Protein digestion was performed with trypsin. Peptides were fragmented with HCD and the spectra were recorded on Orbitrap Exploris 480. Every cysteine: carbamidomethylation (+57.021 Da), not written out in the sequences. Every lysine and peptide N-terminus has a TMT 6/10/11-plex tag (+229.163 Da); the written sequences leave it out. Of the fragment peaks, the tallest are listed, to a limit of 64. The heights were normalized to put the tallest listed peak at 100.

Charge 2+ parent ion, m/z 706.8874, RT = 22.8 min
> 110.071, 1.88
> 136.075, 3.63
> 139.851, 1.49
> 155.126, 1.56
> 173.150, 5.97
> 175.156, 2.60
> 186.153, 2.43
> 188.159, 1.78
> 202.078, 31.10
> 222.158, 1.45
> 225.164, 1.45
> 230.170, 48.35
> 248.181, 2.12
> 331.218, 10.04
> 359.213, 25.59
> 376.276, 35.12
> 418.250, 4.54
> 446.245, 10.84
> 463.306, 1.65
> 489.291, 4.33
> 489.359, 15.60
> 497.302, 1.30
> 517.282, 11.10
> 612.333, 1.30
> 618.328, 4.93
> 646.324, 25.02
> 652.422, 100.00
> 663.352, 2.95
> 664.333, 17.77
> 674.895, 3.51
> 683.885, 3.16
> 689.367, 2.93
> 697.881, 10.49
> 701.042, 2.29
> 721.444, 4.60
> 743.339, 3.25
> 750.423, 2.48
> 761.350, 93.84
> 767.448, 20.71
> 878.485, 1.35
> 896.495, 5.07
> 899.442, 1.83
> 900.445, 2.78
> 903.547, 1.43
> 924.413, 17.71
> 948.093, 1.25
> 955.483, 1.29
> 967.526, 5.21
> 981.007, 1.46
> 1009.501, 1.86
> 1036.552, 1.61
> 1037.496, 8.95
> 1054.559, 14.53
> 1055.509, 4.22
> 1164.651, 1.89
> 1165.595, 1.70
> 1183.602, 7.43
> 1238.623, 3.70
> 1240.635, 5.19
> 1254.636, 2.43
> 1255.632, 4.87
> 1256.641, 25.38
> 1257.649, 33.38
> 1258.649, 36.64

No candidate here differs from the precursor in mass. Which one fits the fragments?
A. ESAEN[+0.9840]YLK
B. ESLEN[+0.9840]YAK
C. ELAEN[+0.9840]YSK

A; ESAEN[+0.9840]YLK.

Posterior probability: 99%
Annotation:
y1 376.276
y2 489.359
y3 652.422
y4 767.448
y5 896.495
y6 967.526
y7 1054.559
b1 359.213
b2 446.245
b3 517.282
b4 646.324
b5 761.350
b6 924.413
b7 1037.496
y4-NH3 750.423
y5-H2O 878.485
y7-H2O 1036.552
b5-H2O 743.339
a1 331.218
a2 418.250
a3 489.291
a4 618.328
a7 1009.501
prec-H2O 2+ 697.881
imm. Y 136.075
tag ion 230.170